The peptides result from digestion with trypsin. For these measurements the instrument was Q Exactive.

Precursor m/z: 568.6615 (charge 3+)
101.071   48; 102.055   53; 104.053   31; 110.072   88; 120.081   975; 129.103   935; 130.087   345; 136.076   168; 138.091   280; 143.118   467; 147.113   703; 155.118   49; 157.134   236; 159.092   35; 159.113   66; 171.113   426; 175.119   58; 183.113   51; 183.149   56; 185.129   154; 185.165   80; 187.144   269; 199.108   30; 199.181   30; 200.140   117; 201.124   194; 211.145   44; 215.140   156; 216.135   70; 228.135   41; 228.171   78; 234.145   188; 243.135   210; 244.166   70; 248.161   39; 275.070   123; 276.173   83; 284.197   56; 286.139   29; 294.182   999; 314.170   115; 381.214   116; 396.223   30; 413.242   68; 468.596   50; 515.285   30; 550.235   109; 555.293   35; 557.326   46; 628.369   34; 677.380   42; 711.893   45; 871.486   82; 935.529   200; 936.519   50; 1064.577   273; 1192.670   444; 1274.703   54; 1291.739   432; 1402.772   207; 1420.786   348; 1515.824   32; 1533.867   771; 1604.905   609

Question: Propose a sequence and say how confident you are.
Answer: VALEVKEGDRIIFSK [99%]

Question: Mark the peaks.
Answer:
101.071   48 [none]; 102.055   53 [imm. E]; 104.053   31 [none]; 110.072   88 [none]; 120.081   975 [imm. F]; 129.103   935 [y1-H2O]; 130.087   345 [y1-NH3]; 136.076   168 [none]; 138.091   280 [none]; 143.118   467 [a2]; 147.113   703 [y1]; 155.118   49 [none]; 157.134   236 [internal AL-CO]; 159.092   35 [none]; 159.113   66 [none]; 171.113   426 [b2]; 175.119   58 [none]; 183.113   51 [none]; 183.149   56 [none]; 185.129   154 [internal AL]; 185.165   80 [none]; 187.144   269 [none]; 199.108   30 [none]; 199.181   30 [none]; 200.140   117 [none]; 201.124   194 [none]; 211.145   44 [none]; 215.140   156 [internal LE-CO]; 216.135   70 [y2-H2O]; 228.135   41 [none]; 228.171   78 [internal VK]; 234.145   188 [y2]; 243.135   210 [internal LE]; 244.166   70 [none]; 248.161   39 [none]; 275.070   123 [none]; 276.173   83 [none]; 284.197   56 [b3]; 286.139   29 [none]; 294.182   999 [none]; 314.170   115 [internal ALE]; 381.214   116 [y3]; 396.223   30 [none]; 413.242   68 [b4]; 468.596   50 [none]; 515.285   30 [none]; 550.235   109 [none]; 555.293   35 [none]; 557.326   46 [none]; 628.369   34 [none]; 677.380   42 [none]; 711.893   45 [none]; 871.486   82 [none]; 935.529   200 [y8]; 936.519   50 [none]; 1064.577   273 [y9]; 1192.670   444 [y10]; 1274.703   54 [y11-NH3]; 1291.739   432 [y11]; 1402.772   207 [y12-H2O]; 1420.786   348 [y12]; 1515.824   32 [none]; 1533.867   771 [y13]; 1604.905   609 [y14]